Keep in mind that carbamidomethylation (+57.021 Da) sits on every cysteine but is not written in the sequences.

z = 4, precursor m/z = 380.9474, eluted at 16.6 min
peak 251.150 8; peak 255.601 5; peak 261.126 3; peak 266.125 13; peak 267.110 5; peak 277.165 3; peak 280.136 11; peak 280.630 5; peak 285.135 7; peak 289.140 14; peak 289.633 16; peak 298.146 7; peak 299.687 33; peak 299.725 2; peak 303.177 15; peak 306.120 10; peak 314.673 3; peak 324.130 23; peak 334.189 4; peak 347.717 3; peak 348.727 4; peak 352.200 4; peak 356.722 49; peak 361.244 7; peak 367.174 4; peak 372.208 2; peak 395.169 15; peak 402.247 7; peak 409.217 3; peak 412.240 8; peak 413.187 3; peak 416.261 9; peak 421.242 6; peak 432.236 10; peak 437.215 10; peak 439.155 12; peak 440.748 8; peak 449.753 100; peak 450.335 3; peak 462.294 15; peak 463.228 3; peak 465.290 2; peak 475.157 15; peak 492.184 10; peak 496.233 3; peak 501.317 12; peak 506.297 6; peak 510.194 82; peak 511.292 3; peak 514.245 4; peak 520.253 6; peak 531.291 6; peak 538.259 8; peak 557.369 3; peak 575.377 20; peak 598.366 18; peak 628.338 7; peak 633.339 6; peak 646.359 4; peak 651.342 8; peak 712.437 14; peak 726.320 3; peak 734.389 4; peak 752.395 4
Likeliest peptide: AHGEDLGEHLTLTK, probability 0.99
Modifications: none; Chemical formula: C65H105N19O23; Theoretical neutral mass: 1519.7631 Da; Precursor mass error: -1.7 ppm; Backbone bonds with an ion: 9 of 13; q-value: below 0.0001; Protein match: Adventurous-gliding motility protein Z (aglZ, Q1D823); Position in protein: 946-959; Organism: Myxococcus xanthus
Peak labels: {"int(HL)": 251.150, "b5++": 255.601, "b3+": 266.125, "int(EH)": 267.110, "int(HGE-H2O)": 306.120, "int(HGE)": 324.130, "int(HLT-H2O)": 334.189, "y6-H2O++": 347.717, "int(HLT)": 352.200, "y6++": 356.722, "y3+": 361.244, "a4+": 367.174, "b4+": 395.169, "y7-H2O++": 412.240, "y7++": 421.242, "int(LGEH)": 437.215, "int(HGED)": 439.155, "y8-H2O++": 440.748, "y8++": 449.753, "y4+": 462.294, "b5-H2O+": 492.184, "y9++": 506.297, "b5+": 510.194, "y5-H2O+": 557.369, "y5+": 575.377, "y6+": 712.437}

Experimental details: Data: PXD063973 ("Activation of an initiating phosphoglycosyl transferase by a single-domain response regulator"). The biological material was derived from Myxococcus xanthus DK 1622. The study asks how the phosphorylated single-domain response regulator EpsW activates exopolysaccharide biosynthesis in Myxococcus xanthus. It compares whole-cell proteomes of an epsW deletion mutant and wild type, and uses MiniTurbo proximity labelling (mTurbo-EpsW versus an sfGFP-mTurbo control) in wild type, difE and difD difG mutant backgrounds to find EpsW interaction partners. The sample: strain: DK1622 background; material: cells. The proteins were cleaved with trypsin. Mass spectrometer: Orbitrap Exploris 480. Fragmentation method: HCD.